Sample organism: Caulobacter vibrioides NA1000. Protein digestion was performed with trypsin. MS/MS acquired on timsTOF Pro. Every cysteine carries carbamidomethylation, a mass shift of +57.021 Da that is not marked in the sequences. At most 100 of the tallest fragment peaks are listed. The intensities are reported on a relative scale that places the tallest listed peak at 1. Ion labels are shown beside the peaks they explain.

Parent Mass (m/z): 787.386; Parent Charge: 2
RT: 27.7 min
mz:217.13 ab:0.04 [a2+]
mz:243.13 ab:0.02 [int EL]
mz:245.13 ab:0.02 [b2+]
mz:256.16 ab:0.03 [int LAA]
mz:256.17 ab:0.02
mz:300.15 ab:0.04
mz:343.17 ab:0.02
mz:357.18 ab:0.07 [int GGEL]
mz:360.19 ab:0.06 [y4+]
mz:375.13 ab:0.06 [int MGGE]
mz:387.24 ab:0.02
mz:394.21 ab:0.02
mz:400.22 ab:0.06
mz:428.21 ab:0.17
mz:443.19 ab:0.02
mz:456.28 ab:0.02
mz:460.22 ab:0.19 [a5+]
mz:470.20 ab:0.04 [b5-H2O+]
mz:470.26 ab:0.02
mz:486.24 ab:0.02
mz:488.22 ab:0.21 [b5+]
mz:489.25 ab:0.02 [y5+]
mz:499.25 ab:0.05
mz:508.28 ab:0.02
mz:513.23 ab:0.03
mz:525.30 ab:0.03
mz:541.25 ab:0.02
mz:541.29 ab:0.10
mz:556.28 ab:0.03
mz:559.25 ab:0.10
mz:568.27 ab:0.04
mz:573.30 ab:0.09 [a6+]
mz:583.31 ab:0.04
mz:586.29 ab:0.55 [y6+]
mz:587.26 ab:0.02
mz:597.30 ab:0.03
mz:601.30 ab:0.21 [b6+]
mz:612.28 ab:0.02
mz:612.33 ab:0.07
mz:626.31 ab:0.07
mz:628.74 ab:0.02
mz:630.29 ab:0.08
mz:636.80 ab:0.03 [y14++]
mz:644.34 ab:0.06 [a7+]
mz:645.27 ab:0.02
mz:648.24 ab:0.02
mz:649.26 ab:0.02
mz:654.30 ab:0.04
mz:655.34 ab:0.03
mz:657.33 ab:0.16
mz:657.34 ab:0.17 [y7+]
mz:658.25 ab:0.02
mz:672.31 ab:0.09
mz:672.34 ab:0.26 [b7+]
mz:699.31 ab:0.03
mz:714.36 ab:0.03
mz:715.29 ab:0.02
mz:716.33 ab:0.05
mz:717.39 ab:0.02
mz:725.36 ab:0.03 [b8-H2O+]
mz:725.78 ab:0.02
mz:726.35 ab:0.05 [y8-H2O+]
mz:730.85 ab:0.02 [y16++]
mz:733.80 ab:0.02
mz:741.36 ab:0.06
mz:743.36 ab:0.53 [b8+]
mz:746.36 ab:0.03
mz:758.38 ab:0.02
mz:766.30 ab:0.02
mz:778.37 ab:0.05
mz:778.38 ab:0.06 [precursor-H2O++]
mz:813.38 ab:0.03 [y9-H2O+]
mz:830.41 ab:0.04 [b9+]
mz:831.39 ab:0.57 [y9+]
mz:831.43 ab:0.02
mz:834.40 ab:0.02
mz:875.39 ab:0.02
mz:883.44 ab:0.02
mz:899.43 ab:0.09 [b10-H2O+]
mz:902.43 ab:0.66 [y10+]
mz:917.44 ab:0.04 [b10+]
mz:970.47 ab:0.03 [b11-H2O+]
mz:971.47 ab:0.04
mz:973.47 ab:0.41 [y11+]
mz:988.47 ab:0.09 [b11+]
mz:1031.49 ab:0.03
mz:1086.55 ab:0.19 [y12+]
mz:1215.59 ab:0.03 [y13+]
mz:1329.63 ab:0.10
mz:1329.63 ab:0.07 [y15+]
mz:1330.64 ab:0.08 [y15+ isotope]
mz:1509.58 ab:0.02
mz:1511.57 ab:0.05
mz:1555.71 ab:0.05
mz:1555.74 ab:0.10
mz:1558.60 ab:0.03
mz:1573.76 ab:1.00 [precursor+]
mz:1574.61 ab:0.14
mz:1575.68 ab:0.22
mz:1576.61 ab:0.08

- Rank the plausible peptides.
  * LMGGELAASSAPEGGAR 99%

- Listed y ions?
  y4, y5, y6, y7, y9, y10, y11, y12, y13, y14, y15 and y16.

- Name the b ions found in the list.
  b2, b5, b6, b7, b8, b9, b10 and b11.

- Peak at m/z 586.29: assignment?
  For m/z 586.29, the assignment is y6+: the last 6 residues (PEGGAR), charge 1+.